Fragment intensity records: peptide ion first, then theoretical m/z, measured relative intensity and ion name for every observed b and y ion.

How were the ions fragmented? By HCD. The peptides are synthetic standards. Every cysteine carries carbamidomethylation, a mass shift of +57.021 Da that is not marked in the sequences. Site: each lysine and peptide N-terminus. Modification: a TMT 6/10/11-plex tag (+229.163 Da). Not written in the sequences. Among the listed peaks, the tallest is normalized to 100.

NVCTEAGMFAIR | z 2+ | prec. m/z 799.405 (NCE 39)
344.213=100 (b1+)
175.119=95 (y1+)
961.461=72 (b7+)
1092.502=52 (b8+)
765.408=47 (y7+)
1254.597=39 (y11+)
443.282=35 (b2+)
1155.529=31 (y10+)
603.312=30 (b3+)
833.402=27 (b5+)
995.498=23 (y9+)
704.360=21 (b4+)
904.440=21 (b6+)
1310.607=19 (b10+)
506.309=15 (y4+)
1239.570=15 (b9+)
694.370=9 (y6+)

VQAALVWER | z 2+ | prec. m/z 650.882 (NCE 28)
175.119=100 (y1+)
811.524=82 (b6+)
329.239=72 (b1+)
972.526=63 (y8+)
712.456=46 (b5+)
1126.646=34 (b8+)
457.297=30 (b2+)
844.468=26 (y7+)
599.371=22 (b4+)
773.430=19 (y6+)
997.603=17 (b7+)
528.334=14 (b3+)
490.241=11 (y3+)
589.309=10 (y4+)

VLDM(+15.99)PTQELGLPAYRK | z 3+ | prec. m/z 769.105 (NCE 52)
557.350=100 (b3+)
329.239=73 (b1+)
376.276=39 (y1+)
442.323=28 (b2+)
863.530=9 (y5+)
704.385=6 (b4+)
432.269=5 (y5++)
1033.636=3 (y7+)
532.377=2 (y2+)
1146.720=2 (y8+)
1275.762=2 (y9+)
488.811=1 (y6++)
573.863=1 (y8++)
695.440=1 (y3+)
766.477=1 (y4+)
976.614=1 (y6+)

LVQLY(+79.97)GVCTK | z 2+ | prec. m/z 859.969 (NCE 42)
343.254=100 (b1+)
442.323=46 (b2+)
570.381=35 (b3+)
376.276=29 (y1+)
637.354=19 (y3+)
477.323=15 (y2+)
683.465=11 (b4+)
793.444=10 (y5+)
736.422=3 (y4+)
926.495=3 (b5+)
983.516=3 (b6+)
1036.474=3 (y6+)
1149.558=2 (y7+)
1082.585=1 (b7+)

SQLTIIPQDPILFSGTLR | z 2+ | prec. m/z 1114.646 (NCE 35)
1003.594=100 (y9+)
659.393=55 (b4+)
772.477=54 (b5+)
885.561=48 (b6+)
1343.732=33 (y12+)
445.261=30 (b2+)
558.345=26 (b3+)
317.202=15 (b1+)
175.119=13 (y1+)
446.272=11 (y4+)
1225.699=11 (b9+)
1456.816=8 (y13+)
533.304=4 (y5+)
680.373=3 (y6+)
288.203=2 (y2+)
793.457=2 (y7+)
1569.900=2 (y14+)
1670.948=2 (y15+)

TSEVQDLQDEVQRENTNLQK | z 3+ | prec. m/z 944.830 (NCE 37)
889.446=100 (b6+)
794.436=80 (y11++)
547.292=69 (b3+)
376.276=66 (y1+)
972.521=66 (y14++)
646.361=40 (b4+)
504.334=34 (y2+)
331.218=31 (b1+)
1245.616=31 (b9+)
774.419=29 (b5+)
1002.531=23 (b7+)
729.915=17 (y10++)
1075.594=17 (y7+)
418.250=14 (b2+)
617.418=14 (y3+)
731.461=14 (y4+)
832.509=14 (y5+)
946.552=14 (y6+)
1143.598=14 (y17++)
1251.635=14 (y19++)
1030.035=11 (y15++)
1108.535=11 (b17++)
1130.589=11 (b8+)
1229.106=11 (b19++)
1374.659=11 (b10+)
616.351=9 (y8++)
851.950=9 (y12++)
1094.064=9 (y16++)
1165.077=9 (b18++)
1473.727=9 (b11+)
680.381=6 (y9++)
879.447=6 (b13++)
915.979=6 (y13++)
1000.990=6 (b15++)
1208.119=6 (y18++)
1587.865=6 (y11+)
1051.514=3 (b16++)

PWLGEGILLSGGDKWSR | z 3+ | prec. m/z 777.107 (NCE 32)
403.248=100 (y4++)
759.435=26 (y12++)
852.468=25 (y14++)
869.472=25 (b6+)
626.386=22 (b3+)
982.556=21 (b7+)
175.119=17 (y1+)
513.302=15 (b2+)
674.383=13 (y10++)
909.010=13 (y15++)
1121.590=12 (y8+)
812.450=11 (b5+)
1078.101=11 (b16++)
1095.640=11 (b8+)
561.299=10 (y8++)
1034.558=10 (y7+)
805.488=9 (y4+)
617.841=7 (y9++)
683.408=7 (b4+)
1002.049=6 (y16++)
1234.674=6 (y9+)
1524.826=6 (b13+)
517.783=5 (y7++)
460.761=4 (y5++)
941.546=4 (b14++)
448.230=3 (y3+)
823.957=3 (y13++)
262.151=2 (y2+)
730.925=2 (y11++)

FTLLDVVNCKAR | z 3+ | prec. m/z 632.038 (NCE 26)
538.316=100 (y7++)
819.481=60 (b5+)
759.437=10 (y11++)
860.497=10 (b11++)
918.550=6 (b6+)
175.119=5 (y1+)
377.239=5 (b1+)
591.370=4 (b3+)
478.286=3 (b2+)
595.829=3 (y8++)
704.454=3 (b4+)
877.488=3 (y5+)
439.247=2 (y5++)
488.782=2 (y6++)
652.371=2 (y9++)
708.913=2 (y10++)
1017.618=2 (b7+)
382.226=1 (y4++)
824.978=1 (b10++)
976.556=1 (y6+)

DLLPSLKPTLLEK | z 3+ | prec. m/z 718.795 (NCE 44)
345.197=100 (b1+)
458.281=96 (b2+)
571.365=72 (b3+)
929.587=39 (y6+)
376.276=38 (y1+)
505.318=24 (y2+)
613.400=21 (b7++)
618.402=18 (y3+)
792.510=17 (y10++)
755.450=11 (b5+)
731.486=9 (y4+)
643.926=6 (y7++)
712.450=5 (b9++)
832.534=5 (y5+)
868.534=5 (b6+)
668.418=4 (b4+)
700.468=3 (y8++)
768.992=3 (b10++)
825.534=3 (b11++)
743.984=2 (y9++)
849.052=2 (y11++)
1225.792=2 (b7+)
890.055=1 (b12++)
905.595=1 (y12++)
1286.845=1 (y7+)

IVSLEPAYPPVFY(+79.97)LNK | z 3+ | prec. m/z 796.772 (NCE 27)
643.841=100 (y8++)
1102.635=25 (b8+)
771.481=13 (b5+)
939.571=10 (b7+)
1189.622=5 (y7+)
1286.675=5 (y8+)
725.373=4 (y9++)
595.315=3 (y7++)
993.501=3 (y5+)
376.276=2 (y1+)
490.319=2 (y2+)
497.254=2 (y5++)
642.439=2 (b4+)
846.432=2 (y4+)
603.403=1 (y3+)
809.418=1 (y11++)